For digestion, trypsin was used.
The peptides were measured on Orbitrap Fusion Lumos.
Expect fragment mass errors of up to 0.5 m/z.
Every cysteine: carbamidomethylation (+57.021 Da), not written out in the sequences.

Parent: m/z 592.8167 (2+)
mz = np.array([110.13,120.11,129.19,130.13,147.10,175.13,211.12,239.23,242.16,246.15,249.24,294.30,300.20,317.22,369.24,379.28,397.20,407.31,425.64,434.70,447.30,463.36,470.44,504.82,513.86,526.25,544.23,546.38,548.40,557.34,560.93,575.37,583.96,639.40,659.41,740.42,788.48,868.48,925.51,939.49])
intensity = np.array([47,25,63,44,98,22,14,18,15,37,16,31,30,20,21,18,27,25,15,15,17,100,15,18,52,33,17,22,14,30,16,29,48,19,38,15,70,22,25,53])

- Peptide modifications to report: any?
  None to report.

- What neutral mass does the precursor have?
  1183.619 Da, the result of (m/z minus 1.00728) times 2.

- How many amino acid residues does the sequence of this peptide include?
  It has 11 residues.

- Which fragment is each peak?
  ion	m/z
imm(H)	110.13
y1-H2O	129.19
y1	147.10
b3-H2O	242.16
y2	246.15
y3-NH3	300.20
y3	317.22
a4	369.24
b4-H2O	379.28
b4	397.20
b8^2	434.70
y8^2	463.36
b9^2	470.44
y9-H2O^2	504.82
y9^2	513.86
b5	526.25
y5	546.38
y10^2	557.34
prec-H2O^2	583.96
b6	639.40
y6	659.41
b7	740.42
y7	788.48
b8	868.48
y8	925.51
b9	939.49

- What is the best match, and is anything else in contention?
  ASTHELTQAVK [0.99]

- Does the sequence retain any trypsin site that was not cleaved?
  None present.

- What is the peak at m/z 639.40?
  That's b6 at m/z 639.40, in other words the first 6 residues (ASTHEL), charge 1+.